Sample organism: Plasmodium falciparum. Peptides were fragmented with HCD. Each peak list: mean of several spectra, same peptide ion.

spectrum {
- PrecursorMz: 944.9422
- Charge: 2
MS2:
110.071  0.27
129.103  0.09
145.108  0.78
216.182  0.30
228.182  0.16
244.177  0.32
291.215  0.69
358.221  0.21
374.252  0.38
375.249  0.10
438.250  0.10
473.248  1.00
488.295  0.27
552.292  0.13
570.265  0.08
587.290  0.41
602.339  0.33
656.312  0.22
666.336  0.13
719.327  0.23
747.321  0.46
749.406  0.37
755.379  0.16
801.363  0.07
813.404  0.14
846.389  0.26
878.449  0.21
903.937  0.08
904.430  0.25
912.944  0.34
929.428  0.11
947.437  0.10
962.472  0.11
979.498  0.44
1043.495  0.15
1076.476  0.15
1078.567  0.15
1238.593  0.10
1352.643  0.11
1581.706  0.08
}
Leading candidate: [+144.1021]-VNDNC[+57.0215]VTEFNNM[+15.9949]K[+144.1021] (near certain)
Molecular formula: C72[13C]6H125N21[15N]2O27S2 | Calculated monoisotopic mass: 1887.8699 Da | Bonds covered: 12 of 12 | Protein: Cofilin/actin-depolymerizing factor homolog 1 (PFE0165w, Q8I467) | Protein positions: 7-19
Annotation:
145.108: tag ion
216.182: a1
244.177: b1
291.215: y1
358.221: b2
374.252: y2-CH4SO
375.249: y2-CH4SO isotope
438.250: y2
473.248: b3
488.295: y3-CH4SO
552.292: y3
570.265: b4-NH3
587.290: b4
602.339: y4-CH4SO
666.336: y4
719.327: a5
747.321: b5
749.406: y5-CH4SO
813.404: y5
846.389: b6
878.449: y6-CH4SO
912.944: parent-CH4SO++
929.428: b7-H2O
947.437: b7
979.498: y7-CH4SO
1043.495: y7
1076.476: b8
1078.567: y8-CH4SO
1238.593: y9-CH4SO
1352.643: y10-CH4SO
1581.706: y12-CH4SO